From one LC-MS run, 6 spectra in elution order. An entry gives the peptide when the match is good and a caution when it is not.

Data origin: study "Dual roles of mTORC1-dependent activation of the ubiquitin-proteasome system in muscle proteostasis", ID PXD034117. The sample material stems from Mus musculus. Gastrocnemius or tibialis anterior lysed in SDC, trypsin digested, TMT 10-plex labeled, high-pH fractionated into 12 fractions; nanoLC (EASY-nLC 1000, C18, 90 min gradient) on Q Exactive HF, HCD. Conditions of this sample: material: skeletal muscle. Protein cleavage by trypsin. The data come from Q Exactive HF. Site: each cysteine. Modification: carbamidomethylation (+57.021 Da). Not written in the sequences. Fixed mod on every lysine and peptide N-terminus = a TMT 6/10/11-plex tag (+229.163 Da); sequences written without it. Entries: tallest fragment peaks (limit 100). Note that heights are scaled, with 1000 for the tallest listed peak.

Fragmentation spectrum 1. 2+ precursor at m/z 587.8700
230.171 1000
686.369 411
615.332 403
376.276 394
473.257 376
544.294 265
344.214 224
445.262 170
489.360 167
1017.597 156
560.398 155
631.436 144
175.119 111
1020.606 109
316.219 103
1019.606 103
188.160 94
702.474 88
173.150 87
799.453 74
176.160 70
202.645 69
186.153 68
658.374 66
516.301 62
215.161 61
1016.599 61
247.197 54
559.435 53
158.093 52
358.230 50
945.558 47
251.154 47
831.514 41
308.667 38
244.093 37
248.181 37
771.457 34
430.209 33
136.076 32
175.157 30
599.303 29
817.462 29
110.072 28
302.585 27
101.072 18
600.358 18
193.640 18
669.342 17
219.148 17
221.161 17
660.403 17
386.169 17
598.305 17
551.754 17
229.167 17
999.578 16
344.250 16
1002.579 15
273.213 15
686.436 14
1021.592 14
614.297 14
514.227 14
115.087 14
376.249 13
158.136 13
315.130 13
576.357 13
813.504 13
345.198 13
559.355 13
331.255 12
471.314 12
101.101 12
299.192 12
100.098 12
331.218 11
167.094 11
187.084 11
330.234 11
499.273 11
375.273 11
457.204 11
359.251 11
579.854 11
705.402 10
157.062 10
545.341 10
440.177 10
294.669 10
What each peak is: nothing assigned
Putative IDs: unassigned

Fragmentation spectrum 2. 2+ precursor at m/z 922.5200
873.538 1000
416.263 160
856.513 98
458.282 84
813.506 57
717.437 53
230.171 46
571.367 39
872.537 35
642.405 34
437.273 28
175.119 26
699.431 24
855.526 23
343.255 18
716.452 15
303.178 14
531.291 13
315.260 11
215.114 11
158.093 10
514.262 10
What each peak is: nothing assigned
Putative IDs: no confident match

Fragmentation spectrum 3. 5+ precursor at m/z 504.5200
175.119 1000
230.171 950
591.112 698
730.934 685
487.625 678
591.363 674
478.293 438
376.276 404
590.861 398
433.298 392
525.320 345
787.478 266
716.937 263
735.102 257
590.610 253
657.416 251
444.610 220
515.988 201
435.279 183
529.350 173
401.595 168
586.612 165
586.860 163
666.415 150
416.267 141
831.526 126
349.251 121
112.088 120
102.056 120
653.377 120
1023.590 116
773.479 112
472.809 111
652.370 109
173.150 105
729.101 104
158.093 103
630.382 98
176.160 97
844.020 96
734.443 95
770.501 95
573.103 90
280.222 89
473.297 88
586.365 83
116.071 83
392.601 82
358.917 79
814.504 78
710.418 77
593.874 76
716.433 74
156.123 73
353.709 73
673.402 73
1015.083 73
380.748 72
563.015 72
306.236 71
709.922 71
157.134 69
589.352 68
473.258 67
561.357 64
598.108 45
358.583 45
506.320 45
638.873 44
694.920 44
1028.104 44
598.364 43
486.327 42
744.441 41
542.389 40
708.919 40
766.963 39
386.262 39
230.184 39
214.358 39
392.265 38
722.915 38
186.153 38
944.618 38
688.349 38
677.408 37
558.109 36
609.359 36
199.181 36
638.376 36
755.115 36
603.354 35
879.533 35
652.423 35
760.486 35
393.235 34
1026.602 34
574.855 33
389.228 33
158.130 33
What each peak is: nothing assigned
Putative IDs: no reliable match

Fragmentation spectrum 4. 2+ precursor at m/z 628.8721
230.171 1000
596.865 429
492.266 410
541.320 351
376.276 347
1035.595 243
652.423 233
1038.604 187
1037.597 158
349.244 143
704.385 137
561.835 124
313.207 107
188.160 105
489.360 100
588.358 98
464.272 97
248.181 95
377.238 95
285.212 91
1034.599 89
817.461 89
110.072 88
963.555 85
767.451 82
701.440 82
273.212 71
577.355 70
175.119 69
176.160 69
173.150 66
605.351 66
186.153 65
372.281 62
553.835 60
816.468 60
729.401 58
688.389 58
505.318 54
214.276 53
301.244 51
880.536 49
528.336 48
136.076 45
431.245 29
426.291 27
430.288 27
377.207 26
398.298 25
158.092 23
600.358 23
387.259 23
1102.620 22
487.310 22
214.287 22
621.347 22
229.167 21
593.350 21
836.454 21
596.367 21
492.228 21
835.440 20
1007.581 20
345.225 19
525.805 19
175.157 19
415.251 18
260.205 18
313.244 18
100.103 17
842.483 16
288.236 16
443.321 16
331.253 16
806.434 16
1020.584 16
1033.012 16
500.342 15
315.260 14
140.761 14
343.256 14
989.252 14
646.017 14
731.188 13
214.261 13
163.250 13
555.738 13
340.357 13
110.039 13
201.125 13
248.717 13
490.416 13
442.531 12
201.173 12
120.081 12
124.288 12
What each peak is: nothing assigned
Putative IDs: unknown

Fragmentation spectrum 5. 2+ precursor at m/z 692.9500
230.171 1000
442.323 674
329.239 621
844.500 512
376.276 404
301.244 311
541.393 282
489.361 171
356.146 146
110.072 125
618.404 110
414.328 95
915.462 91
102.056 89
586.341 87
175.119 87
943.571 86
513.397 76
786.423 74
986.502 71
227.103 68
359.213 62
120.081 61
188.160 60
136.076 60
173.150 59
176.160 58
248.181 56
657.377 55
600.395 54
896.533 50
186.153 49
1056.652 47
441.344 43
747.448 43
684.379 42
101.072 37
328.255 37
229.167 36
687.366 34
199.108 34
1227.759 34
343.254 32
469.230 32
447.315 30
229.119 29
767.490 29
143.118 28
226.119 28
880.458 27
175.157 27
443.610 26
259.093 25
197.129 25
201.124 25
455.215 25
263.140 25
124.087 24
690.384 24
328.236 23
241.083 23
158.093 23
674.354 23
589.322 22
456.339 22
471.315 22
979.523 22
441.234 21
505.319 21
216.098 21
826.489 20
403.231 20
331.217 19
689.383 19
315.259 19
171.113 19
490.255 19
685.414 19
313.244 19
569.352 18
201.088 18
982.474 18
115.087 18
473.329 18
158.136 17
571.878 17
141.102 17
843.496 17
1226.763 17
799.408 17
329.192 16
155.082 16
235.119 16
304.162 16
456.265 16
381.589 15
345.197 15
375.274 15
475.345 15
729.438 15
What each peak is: 376.276 is y1; 489.361 is y2; 618.404 is y3; 943.571 is y6; 343.254 is b1; 442.323 is b2; 767.490 is b5; 896.533 is b6; 600.395 is y3-H2O; 315.259 is a1; 414.328 is a2; 455.215 is int IDPE; 102.056 is immonium E; 230.171 is whole tag
Putative IDs:
1. IVIDPEIK (prob. 40%)

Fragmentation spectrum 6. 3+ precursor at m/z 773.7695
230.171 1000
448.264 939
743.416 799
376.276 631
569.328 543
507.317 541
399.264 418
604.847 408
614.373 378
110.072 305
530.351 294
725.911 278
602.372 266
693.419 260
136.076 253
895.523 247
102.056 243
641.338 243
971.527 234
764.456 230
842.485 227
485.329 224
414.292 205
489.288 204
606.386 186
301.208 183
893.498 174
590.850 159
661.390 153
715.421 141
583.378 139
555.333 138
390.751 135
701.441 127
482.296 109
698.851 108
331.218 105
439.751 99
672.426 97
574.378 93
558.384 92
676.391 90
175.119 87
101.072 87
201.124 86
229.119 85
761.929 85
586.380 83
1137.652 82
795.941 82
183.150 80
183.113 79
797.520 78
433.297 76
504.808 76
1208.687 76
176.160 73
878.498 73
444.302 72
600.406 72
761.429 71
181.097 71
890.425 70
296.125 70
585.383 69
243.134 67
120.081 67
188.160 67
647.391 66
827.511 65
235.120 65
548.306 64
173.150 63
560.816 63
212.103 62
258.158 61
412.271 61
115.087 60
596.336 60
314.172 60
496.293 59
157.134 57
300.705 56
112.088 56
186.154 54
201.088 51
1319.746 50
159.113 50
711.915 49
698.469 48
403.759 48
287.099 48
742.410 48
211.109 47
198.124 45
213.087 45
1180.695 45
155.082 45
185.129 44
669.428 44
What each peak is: nothing assigned
Putative IDs: not identified
Several fragments fit a peptide of similar m/z: ALAEEVEVQDGPNDDGEMFMRPGK, 4+, precursor 773.89. Ions: 376.276 is y1; 414.292 is b2; 433.297 is y2; 485.329 is b3; 530.351 is y3; 614.373 is b4; 743.416 is b5; 842.485 is b6; 971.527 is b7